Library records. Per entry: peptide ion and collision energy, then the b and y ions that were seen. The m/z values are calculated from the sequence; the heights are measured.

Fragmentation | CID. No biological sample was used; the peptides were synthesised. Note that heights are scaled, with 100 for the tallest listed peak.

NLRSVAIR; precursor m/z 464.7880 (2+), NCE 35
175.119 / 79.0 "y1+"
228.134 / 11.0 "b2+"
273.174 / 1.0 "y5++"
288.203 / 12.0 "y2+"
321.190 / 1.0 "b6++"
351.224 / 17.0 "y6++"
359.240 / 28.0 "y3+"
377.732 / 3.0 "b7++"
384.235 / 19.0 "b3+"
407.767 / 17.0 "y7++"
458.309 / 30.0 "y4+"
471.267 / 3.0 "b4+"
545.341 / 84.0 "y5+"
570.336 / 19.0 "b5+"
641.373 / 78.0 "b6+"
701.442 / 2.0 "y6+"
754.457 / 100.0 "b7+"

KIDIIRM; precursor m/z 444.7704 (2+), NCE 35
150.058 / 2.0 "y1+"
242.186 / 6.0 "b2+"
306.159 / 4.0 "y2+"
357.213 / 11.0 "b3+"
370.245 / 21.0 "b6++"
380.723 / 2.0 "y6++"
419.243 / 13.0 "y3+"
470.297 / 2.0 "b4+"
532.328 / 25.0 "y4+"
583.381 / 3.0 "b5+"
647.354 / 100.0 "y5+"
739.482 / 3.0 "b6+"
760.439 / 65.0 "y6+"

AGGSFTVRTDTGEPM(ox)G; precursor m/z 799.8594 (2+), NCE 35
320.127 / 49.0 "y3+"
506.192 / 2.0 "y5+"
607.239 / 5.0 "y6+"
620.304 / 2.0 "b7+"
688.826 / 3.0 "b14++"
707.319 / 2.0 "y13++"
722.266 / 2.0 "y7+"
735.830 / 2.0 "y14++"
762.343 / 20.0 "b15++"
776.405 / 7.0 "b8+"
823.314 / 4.0 "y8+"
877.453 / 2.0 "b9+"
979.415 / 11.0 "y9+"
992.480 / 9.0 "b10+"
1078.483 / 4.0 "y10+"
1093.527 / 12.0 "b11+"
1150.549 / 5.0 "b12+"
1179.531 / 5.0 "y11+"
1279.591 / 100.0 "b13+"
1326.599 / 1.0 "y12+"

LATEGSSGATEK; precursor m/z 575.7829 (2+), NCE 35
185.128 / 11.0 "b2+"
276.155 / 5.0 "y2+"
286.176 / 10.0 "b3+"
368.677 / 1.0 "y8++"
377.203 / 20.0 "y3+"
415.219 / 14.0 "b4+"
433.199 / 2.0 "y9++"
448.240 / 5.0 "y4+"
472.240 / 4.0 "b5+"
483.722 / 100.0 "y10++"
505.262 / 17.0 "y5+"
519.241 / 8.0 "y11++"
559.272 / 23.0 "b6+"
592.294 / 18.0 "y6+"
646.304 / 5.0 "b7+"
679.326 / 17.0 "y7+"
703.326 / 1.0 "b8+"
736.347 / 70.0 "y8+"
774.363 / 9.0 "b9+"
865.390 / 21.0 "y9+"
875.411 / 6.0 "b10+"
966.437 / 47.0 "y10+"
1004.453 / 9.0 "b11+"
1037.475 / 4.0 "y11+"

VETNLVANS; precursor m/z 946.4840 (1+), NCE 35
444.209 / 4.0 "b4+"
557.293 / 40.0 "b5+"
617.325 / 8.0 "y6+"
656.361 / 100.0 "b6+"
718.373 / 30.0 "y7+"
727.398 / 54.0 "b7+"
841.441 / 70.0 "b8+"
847.416 / 3.0 "y8+"

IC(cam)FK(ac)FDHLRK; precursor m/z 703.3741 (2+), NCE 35
274.122 / 13.0 "b2+"
303.214 / 7.0 "y2+"
416.298 / 8.0 "y3+"
421.190 / 5.0 "b3+"
493.283 / 3.0 "y7++"
553.357 / 100.0 "y4+"
566.817 / 24.0 "y8++"
591.296 / 14.0 "b4+"
630.321 / 60.0 "b9++"
646.832 / 40.0 "y9++"
668.384 / 18.0 "y5+"
738.364 / 6.0 "b5+"
815.452 / 29.0 "y6+"
853.391 / 42.0 "b6+"
985.558 / 18.0 "y7+"
990.450 / 10.0 "b7+"
1103.534 / 13.0 "b8+"
1132.626 / 32.0 "y8+"
1259.635 / 3.0 "b9+"

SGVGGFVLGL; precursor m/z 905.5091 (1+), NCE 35
302.207 / 2.2 "y3+"
401.276 / 3.4 "y4+"
505.241 / 14.6 "b6+"
548.344 / 3.4 "y5+"
604.309 / 56.2 "b7+"
605.366 / 5.6 "y6+"
662.387 / 16.9 "y7+"
717.393 / 100.0 "b8+"
761.456 / 12.4 "y8+"
774.414 / 37.1 "b9+"
818.477 / 11.2 "y9+"

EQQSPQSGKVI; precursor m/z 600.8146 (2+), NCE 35
231.170 / 13.8 "y2+"
258.108 / 13.8 "b2+"
359.265 / 100.0 "y3+"
386.167 / 6.9 "b3+"
408.235 / 6.9 "y8++"
416.287 / 24.1 "y4+"
472.264 / 89.6 "y9++"
473.199 / 27.6 "b4+"
485.733 / 24.1 "b9++"
503.319 / 41.4 "y5+"
535.267 / 55.2 "b10++"
536.293 / 34.5 "y10++"
570.252 / 27.6 "b5+"
631.377 / 3.4 "y6+"
698.310 / 13.8 "b6+"
728.430 / 48.3 "y7+"
785.342 / 17.2 "b7+"
815.462 / 34.5 "y8+"
842.364 / 6.9 "b8+"
943.521 / 10.3 "y9+"
970.459 / 17.2 "b9+"

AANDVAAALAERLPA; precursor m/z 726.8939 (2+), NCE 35
300.192 / 5.0 "y3+"
456.293 / 12.0 "y4+"
541.322 / 3.0 "y11++"
542.257 / 7.0 "b6+"
577.302 / 43.0 "b12++"
585.336 / 15.0 "y5+"
598.835 / 8.0 "y12++"
613.294 / 4.0 "b7+"
633.844 / 32.0 "b13++"
655.857 / 1.0 "y13++"
656.373 / 1.0 "y6+"
682.370 / 8.0 "b14++"
684.331 / 6.0 "b8+"
769.457 / 9.0 "y7+"
797.415 / 1.0 "b9+"
840.494 / 10.0 "y8+"
868.452 / 8.0 "b10+"
911.531 / 13.0 "y9+"
997.495 / 8.0 "b11+"
1153.596 / 15.0 "b12+"
1266.680 / 100.0 "b13+"

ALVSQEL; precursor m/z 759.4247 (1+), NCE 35
261.145 / 3.0 "y2+"
284.197 / 5.0 "b3+"
371.229 / 8.0 "b4+"
389.203 / 3.0 "y3+"
476.235 / 20.0 "y4+"
499.287 / 28.0 "b5+"
575.304 / 15.0 "y5+"
628.330 / 100.0 "b6+"
688.388 / 3.0 "y6+"

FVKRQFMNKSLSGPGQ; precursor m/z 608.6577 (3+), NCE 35
204.098 / 1.0 "y2+"
247.144 / 1.0 "b2+"
301.151 / 7.0 "y3+"
358.172 / 5.0 "y4+"
445.204 / 6.0 "y5+"
469.257 / 3.0 "b7++"
509.753 / 1.0 "y10++"
526.279 / 5.0 "b8++"
531.340 / 7.0 "b4+"
558.288 / 3.0 "y6+"
583.287 / 2.0 "y11++"
590.326 / 7.0 "b9++"
633.842 / 3.0 "b10++"
645.320 / 6.0 "y7+"
659.399 / 1.0 "b5+"
690.384 / 15.0 "b11++"
725.367 / 9.0 "y13++"
733.900 / 25.0 "b12++"
762.411 / 34.0 "b13++"
773.415 / 2.0 "y8+"
789.414 / 21.0 "y14++"
806.467 / 2.0 "b6+"
810.938 / 5.0 "b14++"
839.448 / 100.0 "b15++"
887.458 / 3.0 "y9+"
937.508 / 1.0 "b7+"
1051.551 / 2.0 "b8+"

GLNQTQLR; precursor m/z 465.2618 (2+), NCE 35
171.113 / 7.4 "b2+"
175.119 / 11.1 "y1+"
285.156 / 5.6 "b3+"
288.203 / 22.2 "y2+"
380.209 / 100.0 "y6++"
413.214 / 13.0 "b4+"
416.262 / 16.7 "y3+"
436.751 / 24.1 "y7++"
514.262 / 9.3 "b5+"
517.309 / 50.0 "y4+"
642.321 / 7.4 "b6+"
645.368 / 27.8 "y5+"
755.405 / 9.3 "b7+"
759.411 / 29.6 "y6+"

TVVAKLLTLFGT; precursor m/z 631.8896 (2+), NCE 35
201.123 / 3.0 "b2+"
300.192 / 3.0 "b3+"
306.708 / 14.0 "b6++"
324.155 / 9.0 "y3+"
371.229 / 2.0 "b4+"
437.239 / 9.0 "y4+"
470.315 / 2.0 "b9++"
499.324 / 3.0 "b5+"
531.832 / 7.0 "y10++"
538.287 / 75.0 "y5+"
543.850 / 13.0 "b10++"
572.360 / 8.0 "b11++"
612.408 / 5.0 "b6+"
651.371 / 3.0 "y6+"
725.492 / 100.0 "b7+"
764.455 / 3.0 "y7+"
826.540 / 18.0 "b8+"
892.550 / 3.0 "y8+"
939.624 / 29.0 "b9+"
963.587 / 6.0 "y9+"
1062.656 / 15.0 "y10+"
1086.692 / 18.0 "b10+"
1143.714 / 1.0 "b11+"

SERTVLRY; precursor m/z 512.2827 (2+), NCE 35
182.081 / 5.0 "y1+"
217.082 / 8.0 "b2+"
338.182 / 8.0 "y2+"
373.183 / 11.0 "b3+"
404.245 / 100.0 "y6++"
421.746 / 46.0 "b7++"
451.266 / 15.0 "y3+"
468.767 / 4.0 "y7++"
474.231 / 6.0 "b4+"
550.335 / 13.0 "y4+"
573.299 / 19.0 "b5+"
651.382 / 39.0 "y5+"
686.383 / 36.0 "b6+"
807.484 / 2.0 "y6+"
842.484 / 1.0 "b7+"